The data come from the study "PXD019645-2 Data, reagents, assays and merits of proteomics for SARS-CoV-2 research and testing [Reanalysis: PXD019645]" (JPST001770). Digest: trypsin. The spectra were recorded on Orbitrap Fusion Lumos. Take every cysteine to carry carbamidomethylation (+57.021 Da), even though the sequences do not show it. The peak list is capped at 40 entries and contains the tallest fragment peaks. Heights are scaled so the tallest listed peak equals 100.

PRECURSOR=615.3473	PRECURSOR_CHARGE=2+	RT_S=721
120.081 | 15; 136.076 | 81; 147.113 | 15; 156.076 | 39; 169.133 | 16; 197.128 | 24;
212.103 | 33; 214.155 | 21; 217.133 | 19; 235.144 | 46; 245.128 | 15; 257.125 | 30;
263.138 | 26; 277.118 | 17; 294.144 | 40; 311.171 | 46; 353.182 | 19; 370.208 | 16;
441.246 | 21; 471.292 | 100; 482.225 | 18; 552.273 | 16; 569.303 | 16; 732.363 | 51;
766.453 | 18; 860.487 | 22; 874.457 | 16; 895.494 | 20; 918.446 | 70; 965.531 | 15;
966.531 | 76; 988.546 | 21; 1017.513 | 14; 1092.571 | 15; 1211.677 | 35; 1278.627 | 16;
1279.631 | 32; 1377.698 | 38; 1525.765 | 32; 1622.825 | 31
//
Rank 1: QLQEFIPNIK (very likely)
Mods: none
Elemental formula: C57H92N14O16
Monoisotopic mass: 1228.6816 Da
Error: -1.2 ppm
Matched intensity: 20%
Cleavages seen: 4 of 9
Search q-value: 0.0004
Residues whose order the peaks leave open: Q1-L2, E4-I6, P7-I9
Peaks accounted for: 120.081 -> F immonium, 147.113 -> y1, 214.155 -> a2, 353.182 -> b3-NH3, 370.208 -> b3, 471.292 -> y4, 482.225 -> b4-NH3, 860.487 -> y7, 988.546 -> y8